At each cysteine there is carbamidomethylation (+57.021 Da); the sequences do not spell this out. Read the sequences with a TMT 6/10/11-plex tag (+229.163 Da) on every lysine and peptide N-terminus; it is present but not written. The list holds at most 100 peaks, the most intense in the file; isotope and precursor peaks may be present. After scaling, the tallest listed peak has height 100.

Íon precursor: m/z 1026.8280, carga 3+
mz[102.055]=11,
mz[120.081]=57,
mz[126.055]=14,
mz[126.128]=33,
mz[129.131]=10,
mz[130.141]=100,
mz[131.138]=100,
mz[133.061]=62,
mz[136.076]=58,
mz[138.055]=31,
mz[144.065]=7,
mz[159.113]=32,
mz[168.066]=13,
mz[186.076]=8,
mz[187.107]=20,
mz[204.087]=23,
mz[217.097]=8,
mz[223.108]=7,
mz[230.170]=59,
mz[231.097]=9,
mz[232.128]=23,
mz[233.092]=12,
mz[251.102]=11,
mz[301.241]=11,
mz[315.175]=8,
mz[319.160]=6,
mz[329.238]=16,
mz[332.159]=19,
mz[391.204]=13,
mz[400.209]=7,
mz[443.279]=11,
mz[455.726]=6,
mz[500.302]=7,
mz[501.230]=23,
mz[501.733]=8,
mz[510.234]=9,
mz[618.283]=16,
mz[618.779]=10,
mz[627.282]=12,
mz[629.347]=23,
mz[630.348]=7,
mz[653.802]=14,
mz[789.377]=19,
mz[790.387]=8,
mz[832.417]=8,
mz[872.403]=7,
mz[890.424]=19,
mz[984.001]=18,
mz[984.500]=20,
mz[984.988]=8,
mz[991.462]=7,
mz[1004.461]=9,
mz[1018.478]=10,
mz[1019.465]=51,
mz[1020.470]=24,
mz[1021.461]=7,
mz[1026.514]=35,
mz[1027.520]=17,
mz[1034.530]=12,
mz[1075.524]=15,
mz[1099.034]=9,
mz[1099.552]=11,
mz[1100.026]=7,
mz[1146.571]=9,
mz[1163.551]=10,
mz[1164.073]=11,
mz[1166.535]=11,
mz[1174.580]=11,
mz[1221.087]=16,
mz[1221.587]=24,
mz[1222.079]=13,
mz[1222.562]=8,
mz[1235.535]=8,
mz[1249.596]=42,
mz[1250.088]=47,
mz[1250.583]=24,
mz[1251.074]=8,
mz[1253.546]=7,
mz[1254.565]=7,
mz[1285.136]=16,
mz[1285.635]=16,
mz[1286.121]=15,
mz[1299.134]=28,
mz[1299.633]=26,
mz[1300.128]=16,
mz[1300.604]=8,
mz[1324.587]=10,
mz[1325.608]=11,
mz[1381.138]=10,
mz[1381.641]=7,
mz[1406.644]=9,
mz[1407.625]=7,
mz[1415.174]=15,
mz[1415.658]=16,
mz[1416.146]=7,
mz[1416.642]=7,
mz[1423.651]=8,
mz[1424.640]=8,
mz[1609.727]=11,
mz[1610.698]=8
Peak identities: 133.061: y1+ +N; 232.128: y2+ +V; 319.160: y3+ +S; 329.238: b1+ +V; 443.279: b2+ +N; 500.302: b3+ +G; 629.347: b4+ +E; 789.377: b5+ +C; 890.424: b6+ +T; 1019.465: b7+ +E; 1166.535: b8+ +F; 1253.546: b9+ +S; 1324.587: b10+ +A; 1423.651: b11+ +V; 1609.727: b13+ +AD; 984.001: b14++ +K; 1034.530: b15++ +T; 1099.034: b16++ +E; 1163.551: b17++ +E; 1221.087: b18++ +D; 1249.596: b19++ +G; 1299.134: b20++ +V; 872.403: b6-H2O+; 1235.535: b9-H2O+; 1406.644: b11-NH3+; 1415.174: b22-H2O++; 1415.658: b22-NH3++; 301.241: a1+; 159.113: internal SV-CO; 187.107: internal SV; 223.108: internal YS-CO; 231.097: internal TE; 233.092: internal YS-H2O; 251.102: internal YS; 102.055: immonium E; 120.081: immonium F; 136.076: immonium Y; 230.170: whole tag; 126.128: tag reporter; 129.131: tag reporter; 130.141: tag reporter; 131.138: tag reporter; 630.348: b4+ M+1; 790.387: b5+ M+1; 984.500: b14++ M+1; 1020.470: b7+ M+1; 1221.587: b18++ M+1; 1222.079: b18++ M+2; 1250.088: b19++ M+1; 1250.583: b19++ M+2; 1251.074: b19++ M+3; 1299.633: b20++ M+1; 1300.128: b20++ M+2
Rank 1: VNGECTEFSAVADKTEEDGVYSVN
Est. probability: 99%
Formula: C125[13C]8H206N30[15N]2O49S
Calculated monoisotopic mass: 3077.4541 Da
Bonds covered: 22 of 23
Protein match: Lipocalin/cytosolic fatty-acid binding domain-containing protein (A0A3Q2I444)
Organism: Equus caballus
Termini: one end was not made by the enzyme
Residues the ladder does not order: A12-D13

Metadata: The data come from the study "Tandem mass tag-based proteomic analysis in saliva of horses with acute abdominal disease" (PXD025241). Sample from Equus caballus. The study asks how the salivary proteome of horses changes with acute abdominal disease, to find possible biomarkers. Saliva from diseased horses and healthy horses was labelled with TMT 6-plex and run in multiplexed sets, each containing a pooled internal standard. Experimental condition: material: saliva; mixed conditions: acute abdominal disease and healthy horses with pooled internal standard. Enzymatic digestion was performed using trypsin. Analysis was carried out on Q Exactive Plus.